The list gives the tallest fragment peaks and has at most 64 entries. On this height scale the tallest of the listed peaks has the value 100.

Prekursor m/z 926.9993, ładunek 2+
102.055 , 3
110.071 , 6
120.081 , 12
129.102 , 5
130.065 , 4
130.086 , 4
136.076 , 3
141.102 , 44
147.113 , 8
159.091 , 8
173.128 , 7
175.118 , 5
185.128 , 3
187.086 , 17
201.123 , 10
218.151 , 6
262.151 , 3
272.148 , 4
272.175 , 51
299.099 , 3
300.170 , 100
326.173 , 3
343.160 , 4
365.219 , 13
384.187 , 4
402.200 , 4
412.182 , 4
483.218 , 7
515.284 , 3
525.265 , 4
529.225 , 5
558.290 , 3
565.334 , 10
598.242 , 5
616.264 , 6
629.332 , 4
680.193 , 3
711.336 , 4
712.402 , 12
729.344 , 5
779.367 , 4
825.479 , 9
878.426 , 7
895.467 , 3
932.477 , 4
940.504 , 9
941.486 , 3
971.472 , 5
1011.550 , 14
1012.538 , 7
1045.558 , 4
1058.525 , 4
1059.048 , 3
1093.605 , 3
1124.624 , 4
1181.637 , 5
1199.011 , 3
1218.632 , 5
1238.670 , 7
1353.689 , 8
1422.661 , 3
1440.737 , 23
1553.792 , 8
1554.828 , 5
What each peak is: 147.11 = y1; 218.15 = y2; 365.22 = y3; 565.33 = y5; 712.40 = y6; 825.48 = y7; 940.50 = y8; 1011.55 = y9; 1124.62 = y10; 1181.64 = y11; 1238.67 = y12; 1353.69 = y13; 1440.74 = y14; 1553.79 = y15; 300.17 = b2; 729.34 = b7; 129.10 = y1-H2O; 130.09 = y1-NH3; 201.12 = y2-NH3; 711.34 = b7-H2O; 895.47 = b9-H2O; 272.18 = a2; 185.13 = internal LA; 343.16 = internal N(deam)GGL; 120.08 = imm. F; 159.09 = imm. W
Suggested sequence: LWISN(deam)GGLADIFTVFAK
Confidence: 99%
Modified residues: deamidation on N5
Chemical formula: C89H133N19O24
Protein match: Very long-chain specific acyl-CoA dehydrogenase, mitochondrial (ACADVL, P49748)
Species: Homo sapiens
Measured neutral mass: 1851.984 Da
Order not fixed by the main ion series: L1-W2, T13-V14

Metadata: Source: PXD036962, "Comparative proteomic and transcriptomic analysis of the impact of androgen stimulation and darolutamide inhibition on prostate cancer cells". The sample was taken from Homo sapiens. Digestion enzyme: trypsin. Which instrument and fragmentation? Q Exactive Plus and HCD.